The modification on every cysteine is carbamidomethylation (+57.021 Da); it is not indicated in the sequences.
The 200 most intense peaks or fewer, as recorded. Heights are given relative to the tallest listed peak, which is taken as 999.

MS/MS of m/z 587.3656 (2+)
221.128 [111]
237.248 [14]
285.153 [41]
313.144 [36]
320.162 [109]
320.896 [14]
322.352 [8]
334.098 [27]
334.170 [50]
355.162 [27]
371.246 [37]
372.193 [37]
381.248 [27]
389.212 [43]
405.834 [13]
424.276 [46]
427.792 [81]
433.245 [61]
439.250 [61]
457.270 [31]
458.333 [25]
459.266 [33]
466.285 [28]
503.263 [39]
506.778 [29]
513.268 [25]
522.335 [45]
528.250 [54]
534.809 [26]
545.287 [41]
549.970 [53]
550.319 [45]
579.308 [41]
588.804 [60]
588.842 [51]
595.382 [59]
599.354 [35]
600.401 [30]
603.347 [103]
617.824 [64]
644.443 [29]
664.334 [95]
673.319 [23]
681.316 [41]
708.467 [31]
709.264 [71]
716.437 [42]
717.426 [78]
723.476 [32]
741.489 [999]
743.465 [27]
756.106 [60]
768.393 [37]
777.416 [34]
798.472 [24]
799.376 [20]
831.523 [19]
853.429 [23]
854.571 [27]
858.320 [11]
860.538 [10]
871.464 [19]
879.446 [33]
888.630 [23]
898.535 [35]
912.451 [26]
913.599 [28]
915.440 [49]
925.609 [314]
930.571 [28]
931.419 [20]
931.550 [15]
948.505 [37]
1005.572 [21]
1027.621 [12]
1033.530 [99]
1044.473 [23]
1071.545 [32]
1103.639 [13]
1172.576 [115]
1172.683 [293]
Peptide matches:
* TFALPGIIK(+86.04)K (prob. 0.80)
* TFALPGIIKK(+86.04) (prob. 0.05)
Protein: F-BAR domain only protein 2 (Fcho2, Q3UQN2) | Protein's organism: Mus musculus | Measured neutral mass: 1172.717 Da
Identified fragments (top candidate): 741.489 y6; 925.609 y8; 221.128 a2; 320.162 b3; 427.792 y7(2+); 433.245 b4; 595.382 PGIIK(+86.04) internal; 371.246 y6(2+); 644.443 y5; 381.248 LPGI internal; 854.571 y7; 1027.621 b9

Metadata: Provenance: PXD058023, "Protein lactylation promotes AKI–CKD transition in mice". Source organism: Mus musculus. Experimental condition: material: kidney. The proteins had been digested by trypsin. MS/MS acquired on timsTOF Pro. Fragment m/z values are singly charged equivalents where a charge could be assigned, and as recorded otherwise.